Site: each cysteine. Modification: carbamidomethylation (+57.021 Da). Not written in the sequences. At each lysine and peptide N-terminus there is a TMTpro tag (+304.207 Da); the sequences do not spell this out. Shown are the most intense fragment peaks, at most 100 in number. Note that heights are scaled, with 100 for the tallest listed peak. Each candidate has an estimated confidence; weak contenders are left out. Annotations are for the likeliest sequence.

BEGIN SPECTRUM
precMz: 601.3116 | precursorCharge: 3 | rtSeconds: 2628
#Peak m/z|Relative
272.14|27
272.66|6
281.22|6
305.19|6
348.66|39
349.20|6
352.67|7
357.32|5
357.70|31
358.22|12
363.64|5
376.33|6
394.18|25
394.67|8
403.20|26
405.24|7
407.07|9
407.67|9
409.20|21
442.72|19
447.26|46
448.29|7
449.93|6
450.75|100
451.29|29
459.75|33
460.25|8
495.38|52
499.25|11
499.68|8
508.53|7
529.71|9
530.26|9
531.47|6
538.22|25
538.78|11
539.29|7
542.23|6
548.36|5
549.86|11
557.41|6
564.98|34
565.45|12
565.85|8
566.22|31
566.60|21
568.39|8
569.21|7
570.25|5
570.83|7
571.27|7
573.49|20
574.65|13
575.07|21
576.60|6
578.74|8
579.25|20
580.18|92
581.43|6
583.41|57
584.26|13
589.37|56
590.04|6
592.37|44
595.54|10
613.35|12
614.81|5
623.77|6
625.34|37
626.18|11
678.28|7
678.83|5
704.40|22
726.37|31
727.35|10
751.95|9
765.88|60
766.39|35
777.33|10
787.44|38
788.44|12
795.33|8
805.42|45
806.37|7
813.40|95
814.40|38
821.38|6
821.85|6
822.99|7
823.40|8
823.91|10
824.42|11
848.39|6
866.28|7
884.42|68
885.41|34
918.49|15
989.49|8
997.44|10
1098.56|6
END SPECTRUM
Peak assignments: y(7) = 813.40; y(8) = 884.42; b(12)^2 = 765.88; b(9)^2 = 589.37; b(7)^2 = 495.38; b(2) = 447.26; b(5) = 805.42; b(5)-H2O = 787.44; y(5) = 625.34; y(8)+i = 885.41; y(6) = 726.37; y(2) = 272.14; y(4) = 538.22; b(4) = 704.40; y(3) = 409.20; y(8)^2 = 442.72; b(6) = 918.49; b(5)-H2O+i = 788.44; y(9)^2 = 499.25; b(8)^2 = 538.78; y(5)+i = 626.18; y(10)^2 = 549.86; y(6)+i = 727.35; p-H2O^3 = 595.54; y(9) = 997.44; y(7)^2 = 407.67; b(7) = 989.49; y(7)-H2O = 795.33; b(5)+i = 806.37; y(12)^2 = 678.28; b(2)+i = 448.29; y(10) = 1098.56; b(1) = 376.33; y(6)^2 = 363.64
ID: AAPCTLASTSEHPR [0.99]
Precursor mass error: +0.9 ppm | Share of listed intensity explained: 44% | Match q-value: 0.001 | Protein's organism: Streptomyces formicae | Termini: one end was not made by the enzyme | Order taken from the database: P3-C4, P13-R14

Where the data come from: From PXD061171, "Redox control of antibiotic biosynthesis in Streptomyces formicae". Source organism: Streptomyces formicae. Proteolytic enzyme: trypsin. Setup: Orbitrap Eclipse, CID. Fragment masses are of low resolution, good to about 0.5 m/z.